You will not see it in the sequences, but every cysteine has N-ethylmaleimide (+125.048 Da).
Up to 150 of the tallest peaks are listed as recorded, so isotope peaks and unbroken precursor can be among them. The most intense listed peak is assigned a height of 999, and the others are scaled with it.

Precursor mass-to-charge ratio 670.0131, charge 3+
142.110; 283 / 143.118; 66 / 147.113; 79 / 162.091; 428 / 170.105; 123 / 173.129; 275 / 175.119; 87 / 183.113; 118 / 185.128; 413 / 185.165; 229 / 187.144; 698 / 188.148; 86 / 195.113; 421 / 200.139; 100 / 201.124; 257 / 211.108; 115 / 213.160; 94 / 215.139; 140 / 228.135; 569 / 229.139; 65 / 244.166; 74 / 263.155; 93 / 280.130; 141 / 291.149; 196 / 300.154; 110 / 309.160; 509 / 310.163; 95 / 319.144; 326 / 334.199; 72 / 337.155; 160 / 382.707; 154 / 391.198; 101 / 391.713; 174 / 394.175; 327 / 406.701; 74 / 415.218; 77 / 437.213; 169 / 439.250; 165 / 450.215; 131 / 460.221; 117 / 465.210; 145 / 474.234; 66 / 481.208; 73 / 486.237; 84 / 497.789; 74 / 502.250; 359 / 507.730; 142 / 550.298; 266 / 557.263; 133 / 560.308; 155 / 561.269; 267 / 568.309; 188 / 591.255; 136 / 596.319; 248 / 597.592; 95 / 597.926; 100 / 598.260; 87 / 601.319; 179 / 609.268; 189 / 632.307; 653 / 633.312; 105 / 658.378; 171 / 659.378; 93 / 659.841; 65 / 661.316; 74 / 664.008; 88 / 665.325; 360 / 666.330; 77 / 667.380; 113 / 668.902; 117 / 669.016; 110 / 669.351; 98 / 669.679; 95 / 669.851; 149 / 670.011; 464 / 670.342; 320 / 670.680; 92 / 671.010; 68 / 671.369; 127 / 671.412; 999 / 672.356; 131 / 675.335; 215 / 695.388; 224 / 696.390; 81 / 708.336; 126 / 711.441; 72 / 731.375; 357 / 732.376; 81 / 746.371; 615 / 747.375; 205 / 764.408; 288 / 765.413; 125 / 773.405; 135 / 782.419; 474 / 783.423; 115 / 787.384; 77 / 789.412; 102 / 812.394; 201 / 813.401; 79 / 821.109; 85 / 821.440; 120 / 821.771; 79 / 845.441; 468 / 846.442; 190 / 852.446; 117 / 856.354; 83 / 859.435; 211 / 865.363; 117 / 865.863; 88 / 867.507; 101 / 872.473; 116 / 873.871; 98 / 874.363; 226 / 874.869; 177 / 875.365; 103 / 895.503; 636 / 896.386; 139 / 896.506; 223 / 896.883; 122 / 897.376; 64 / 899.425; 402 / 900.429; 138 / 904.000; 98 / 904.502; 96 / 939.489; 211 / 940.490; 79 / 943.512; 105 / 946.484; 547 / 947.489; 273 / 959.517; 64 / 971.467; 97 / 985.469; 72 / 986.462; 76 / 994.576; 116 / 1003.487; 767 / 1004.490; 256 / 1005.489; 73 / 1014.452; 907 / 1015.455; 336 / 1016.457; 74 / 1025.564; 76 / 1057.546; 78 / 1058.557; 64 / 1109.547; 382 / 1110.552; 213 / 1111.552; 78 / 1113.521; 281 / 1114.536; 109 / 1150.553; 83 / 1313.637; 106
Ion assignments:
y1 +R[Label:13C(6)15N(4)]	185.128
y2 +D	300.154
y3 +H	437.213
y4 +L	550.298
y5 +D	665.325
y6 +F	812.394
y6^2+	406.701
y7 +S	899.425
y7^2+	450.215
y8 +D	1014.452
y8^2+	507.730
y9 +V	1113.521
y9^2+	557.263
y11 +SL	1313.637
b5	596.319
b6 +V	695.388
b7 +S	782.419
b7^2+	391.713
b8 +L	895.503
b9 +V	994.576
b9^2+	497.789
b12^2+ +DSF	672.356
b7-18	764.408
b7-18^2+	382.707
b8-18^2+	439.250
a8	867.507
p-18^3+	664.008
p^3+	670.011
internal SLVD	415.218
internal DLHD	481.208
y5 isotope	666.330
p^3+ isotope	670.342
p^3+ 2nd isotope	670.680
p^3+ 3rd isotope	671.010
b6 isotope	696.390
b7-18 isotope	765.413
b7 isotope	783.423
y6 isotope	813.401
b8 isotope	896.506
y7 isotope	900.429
y8 isotope	1015.455
y8 2nd isotope	1016.457
Match: FR[Label:13C(6)15N(4)]PNAVSLVDSFDLHDR[Label:13C(6)15N(4)] (0.99)
PTMs: a heavy SILAC label on R2 and a heavy SILAC label on R17
Calculated monoisotopic mass: 2007.0077 Da
Error: +4.9 ppm
Bonds covered: 12 of 16
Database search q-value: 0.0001
Source protein: Acyl-coenzyme A oxidase 1 (Acox1, Q7KML2)
Position in protein: 606-622
Organism: Drosophila melanogaster
Precursor neutral mass: 2007.017 Da
Stretches of unproven order: F1-A5

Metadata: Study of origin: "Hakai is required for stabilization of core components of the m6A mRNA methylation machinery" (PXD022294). The origin of the sample is Drosophila melanogaster. Sample conditions: strain: S2R+; material: cells; silac mix: Hakai knockdown (heavy) vs lacZ control knockdown (light), forward. The peptides come from proteins digested with trypsin. Precursors were fragmented using HCD; instrument: Q Exactive Plus.